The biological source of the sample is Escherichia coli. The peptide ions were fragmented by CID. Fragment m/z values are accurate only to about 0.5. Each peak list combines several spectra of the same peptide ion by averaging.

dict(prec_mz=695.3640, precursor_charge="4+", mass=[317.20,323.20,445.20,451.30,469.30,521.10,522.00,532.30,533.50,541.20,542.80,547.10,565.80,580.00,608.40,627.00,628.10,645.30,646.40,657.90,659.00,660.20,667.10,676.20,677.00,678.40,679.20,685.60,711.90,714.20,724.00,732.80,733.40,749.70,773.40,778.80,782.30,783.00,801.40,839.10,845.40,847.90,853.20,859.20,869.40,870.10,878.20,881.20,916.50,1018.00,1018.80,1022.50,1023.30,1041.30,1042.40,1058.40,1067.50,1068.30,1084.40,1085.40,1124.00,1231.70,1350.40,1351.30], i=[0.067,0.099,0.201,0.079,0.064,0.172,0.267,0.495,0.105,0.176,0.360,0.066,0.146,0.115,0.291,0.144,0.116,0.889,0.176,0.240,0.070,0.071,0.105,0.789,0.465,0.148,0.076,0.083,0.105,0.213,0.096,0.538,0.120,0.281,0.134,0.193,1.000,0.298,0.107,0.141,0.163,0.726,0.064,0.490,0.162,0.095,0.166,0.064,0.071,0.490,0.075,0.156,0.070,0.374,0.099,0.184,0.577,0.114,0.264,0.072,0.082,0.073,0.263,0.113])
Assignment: DEVRPIDTDPNVLVMPADGVISQLGK
Posterior probability: 99%
Other contenders: none in contention
Calculated monoisotopic mass: 2777.4269 Da
Bond coverage: 13 of 25
Protein: Phosphatidylserine decarboxylase proenzyme (psd, P0A8K1)
Protein's organism: Escherichia coli
Annotated peaks:
317.20 y3
323.20 y6 2+
445.20 y4
521.10 b9 2+
532.30 y5
542.80 y11 2+
608.40 y12 2+
627.00 b11 2+
645.30 y6
646.40 y6 13C
657.90 y13 2+
676.20 b12 2+
714.20 y14 2+
724.00 b13-H2O 2+
732.80 b13 2+
773.40 b14-H2O 2+
782.30 b14 2+
801.40 y8
847.90 b15 2+
869.40 y17 2+
916.50 y9
1018.00 b19 2+
1041.30 b9
1042.40 b9 13C
1058.40 b20-H2O 2+
1067.50 b20 2+
1084.40 y11
1085.40 y11 13C
1124.00 b21 2+
1231.70 b23 2+